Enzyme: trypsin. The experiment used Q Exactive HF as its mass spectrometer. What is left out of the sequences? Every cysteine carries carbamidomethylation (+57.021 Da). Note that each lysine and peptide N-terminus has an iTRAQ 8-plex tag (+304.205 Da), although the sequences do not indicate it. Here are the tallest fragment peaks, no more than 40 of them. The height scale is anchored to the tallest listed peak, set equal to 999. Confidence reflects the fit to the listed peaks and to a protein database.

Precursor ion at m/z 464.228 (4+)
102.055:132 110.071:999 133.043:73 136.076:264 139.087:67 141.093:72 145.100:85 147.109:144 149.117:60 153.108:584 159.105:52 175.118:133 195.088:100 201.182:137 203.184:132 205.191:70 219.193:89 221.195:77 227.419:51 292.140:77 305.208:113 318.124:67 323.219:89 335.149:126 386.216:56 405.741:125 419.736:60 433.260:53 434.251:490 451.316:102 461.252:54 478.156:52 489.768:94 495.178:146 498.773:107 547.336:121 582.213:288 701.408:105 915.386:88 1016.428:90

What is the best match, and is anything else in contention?
1. ELPGHTGYLSCCR: very strong, 99%

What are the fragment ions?
175.118 = y1; 335.149 = y2; 495.178 = y3; 582.213 = y4; 915.386 = y7; 1016.428 = y8; 434.251 = b1; 547.336 = b2; 701.408 = b4; 419.736 = b5 2+; 498.773 = b7 2+; 318.124 = y2-NH3; 478.156 = y3-NH3; 461.252 = b6-H2O 2+; 489.768 = b7-H2O 2+; 195.088 = int(GH); 292.140 = int(PGH); 102.055 = imm. E; 110.071 = imm. H; 133.043 = imm. C(cam); 136.076 = imm. Y